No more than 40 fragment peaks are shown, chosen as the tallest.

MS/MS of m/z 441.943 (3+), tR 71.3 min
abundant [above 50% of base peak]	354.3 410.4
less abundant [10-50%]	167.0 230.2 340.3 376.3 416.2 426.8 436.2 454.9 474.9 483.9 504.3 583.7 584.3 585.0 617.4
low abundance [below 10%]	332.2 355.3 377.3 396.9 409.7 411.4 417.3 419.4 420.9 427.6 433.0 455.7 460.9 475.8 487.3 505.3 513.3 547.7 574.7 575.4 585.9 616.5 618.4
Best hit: (tmt)-SVPH(cam)LQK(tmt), probability 75%; none of these, probability 25%
Measured neutral mass: 1322.807 Da
Peak identities:
y1: 376.3
y2: 504.3
y3: 617.4
y5++: 454.9
b2: 416.2
b3: 513.3
b4++: 354.3
b6++: 474.9
y2-NH3: 487.3
precursor-H2O+++: 436.2
y1 M+1: 377.3
b2 M+1: 417.3
y2 M+1: 505.3
y3 M+1: 618.4

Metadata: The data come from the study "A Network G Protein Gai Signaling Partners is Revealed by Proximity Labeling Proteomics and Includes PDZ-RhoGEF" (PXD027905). The sample originates from Homo sapiens. The digesting enzyme was trypsin. Mass spectrometer Orbitrap Fusion, fragmentation CID. Low-resolution MS/MS; allow 0.5 m/z on fragment masses.